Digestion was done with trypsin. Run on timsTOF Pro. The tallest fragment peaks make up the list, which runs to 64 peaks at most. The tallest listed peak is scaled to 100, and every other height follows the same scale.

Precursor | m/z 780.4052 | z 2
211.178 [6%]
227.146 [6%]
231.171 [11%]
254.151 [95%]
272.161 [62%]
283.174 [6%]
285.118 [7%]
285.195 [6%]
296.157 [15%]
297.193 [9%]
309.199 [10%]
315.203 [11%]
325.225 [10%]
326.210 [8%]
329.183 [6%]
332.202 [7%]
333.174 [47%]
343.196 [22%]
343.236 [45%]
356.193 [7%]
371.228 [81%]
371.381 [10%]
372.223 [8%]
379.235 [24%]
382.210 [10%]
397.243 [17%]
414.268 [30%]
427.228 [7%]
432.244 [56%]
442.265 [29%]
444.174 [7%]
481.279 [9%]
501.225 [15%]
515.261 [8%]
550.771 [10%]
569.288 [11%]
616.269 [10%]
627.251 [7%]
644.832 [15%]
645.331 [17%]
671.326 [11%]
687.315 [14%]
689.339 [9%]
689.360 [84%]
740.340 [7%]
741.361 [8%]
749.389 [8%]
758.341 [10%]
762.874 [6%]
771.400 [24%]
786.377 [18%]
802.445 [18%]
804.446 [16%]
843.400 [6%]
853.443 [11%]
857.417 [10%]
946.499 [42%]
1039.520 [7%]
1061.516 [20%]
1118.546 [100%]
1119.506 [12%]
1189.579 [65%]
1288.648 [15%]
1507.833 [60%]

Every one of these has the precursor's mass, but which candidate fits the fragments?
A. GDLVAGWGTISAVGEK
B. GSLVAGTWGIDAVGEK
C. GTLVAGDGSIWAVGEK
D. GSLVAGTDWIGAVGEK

The answer is C. Looking at matched b and y ions, we get 4 for A, 2 for B, 14 for C and 2 for D.

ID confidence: firm
Assignments: b3-H2O+ = 254.15; b3+ = 272.16; y3+ = 333.17; a4+ = 343.24; b4+ = 371.23; a5+ = 414.27; y4+ = 432.24; b5+ = 442.27; b6-H2O+ = 481.28; y11-H2O++ = 550.77; y13++ = 644.83; y13++ isotope = 645.33; b8+ = 671.33; y6+ = 689.36; parent-H2O++ = 771.40; y7+ = 802.45; b10-H2O+ = 853.44; y9+ = 946.50; b11-H2O+ = 1039.52; y10+ = 1061.52; y11+ = 1118.55; y12+ = 1189.58; y13+ = 1288.65